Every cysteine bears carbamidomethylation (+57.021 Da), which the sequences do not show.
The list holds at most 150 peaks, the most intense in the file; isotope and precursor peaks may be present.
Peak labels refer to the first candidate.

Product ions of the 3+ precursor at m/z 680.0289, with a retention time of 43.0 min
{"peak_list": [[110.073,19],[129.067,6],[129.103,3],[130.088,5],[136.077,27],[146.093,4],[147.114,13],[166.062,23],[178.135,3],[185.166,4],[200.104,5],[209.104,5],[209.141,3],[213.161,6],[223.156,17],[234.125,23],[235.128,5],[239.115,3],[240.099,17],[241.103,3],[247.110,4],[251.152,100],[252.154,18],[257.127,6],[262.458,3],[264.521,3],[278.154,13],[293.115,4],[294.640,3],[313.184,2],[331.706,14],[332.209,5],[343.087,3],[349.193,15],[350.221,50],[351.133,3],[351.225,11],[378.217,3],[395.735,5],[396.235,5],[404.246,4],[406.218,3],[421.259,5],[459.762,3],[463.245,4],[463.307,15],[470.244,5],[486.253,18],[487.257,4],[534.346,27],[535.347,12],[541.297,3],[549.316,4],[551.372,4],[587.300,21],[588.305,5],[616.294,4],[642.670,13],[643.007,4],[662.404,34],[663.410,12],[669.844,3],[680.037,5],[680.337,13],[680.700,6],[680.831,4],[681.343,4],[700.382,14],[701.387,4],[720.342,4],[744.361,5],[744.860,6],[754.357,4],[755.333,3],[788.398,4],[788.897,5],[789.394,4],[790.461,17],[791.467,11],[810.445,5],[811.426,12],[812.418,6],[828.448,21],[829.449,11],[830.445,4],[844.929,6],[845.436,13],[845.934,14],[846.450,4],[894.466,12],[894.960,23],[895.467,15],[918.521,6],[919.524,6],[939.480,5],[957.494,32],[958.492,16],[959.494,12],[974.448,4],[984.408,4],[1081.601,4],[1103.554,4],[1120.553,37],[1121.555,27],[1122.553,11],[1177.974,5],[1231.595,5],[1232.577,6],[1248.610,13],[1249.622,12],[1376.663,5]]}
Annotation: y1 +K at 147.114; y2 +M at 278.154; y3 +A at 349.193; y4 +H at 486.253; y5 +T at 587.300; y6 +L at 700.382; y7 +Q at 828.448; y8 +E at 957.494; y9 +Y at 1120.553; y10 +Q at 1248.610; y11 +Q at 1376.663; y13^2 +AQ at 788.398; y14^2 +L at 844.929; y15^2 +V at 894.466; b2 +LH at 251.152; b3 +V at 350.221; b4 +L at 463.307; b5 +A at 534.346; b6 +Q at 662.404; b6^2 at 331.706; b7 +Q at 790.461; b7^2 at 395.735; b8 +Q at 918.521; b8^2 at 459.762; b9 +Y at 1081.601; b9^2 at 541.297; b11^2 +EQ at 669.844; b14^2 +LTH at 845.436; y1-H2O at 129.103; y1-NH3 at 130.088; y7-H2O at 810.445; y7-NH3 at 811.426; y7-NH3^2 at 406.218; y8-H2O at 939.480; y8-H2O^2 at 470.244; y10-NH3 at 1231.595; y10-NH3^2 at 616.294; y12-NH3^2 at 744.361; a2 at 223.156; int VL-CO at 185.166; int AQ at 200.104; int HA at 209.104; int VL at 213.161; int TH at 239.115; int QQ at 257.127; int YE at 293.115; int HVLA at 421.259; immonium H at 110.073; immonium Y at 136.077; b2 isotope at 252.154; b6^2 isotope at 332.209; b3 isotope at 351.225; b7^2 isotope at 396.235; y4 isotope at 487.257; b5 isotope at 535.347; y5 isotope at 588.305; b6 isotope at 663.410; y6 isotope at 701.387; y12-NH3^2 isotope at 744.860; y13^2 isotope at 788.897; y13^2 2nd isotope at 789.394; b7 isotope at 791.467; y7 isotope at 829.449; b14^2 isotope at 845.934; y15^2 isotope at 894.960; y15^2 2nd isotope at 895.467; b8 isotope at 919.524; y8 isotope at 958.492; y8 2nd isotope at 959.494; y9 isotope at 1121.555; y9 2nd isotope at 1122.553; y10 isotope at 1249.622
Peptide candidates: {"LHVLAQQQYEQLTHAMK": "very high"}
Modified residues: none
Elemental formula: C90H144N26O26S
Monoisotopic mass: 2037.0466 Da
Mass error: +9.0 ppm
Share of listed intensity explained: 81%
Bond coverage: 15 of 16
Source protein: Putative methyltransferase NSUN7 (NSUN7, Q8NE18)
Organism: Homo sapiens

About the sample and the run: Species of origin: Homo sapiens. The enzyme used for digestion was trypsin. Peptides were fragmented with HCD.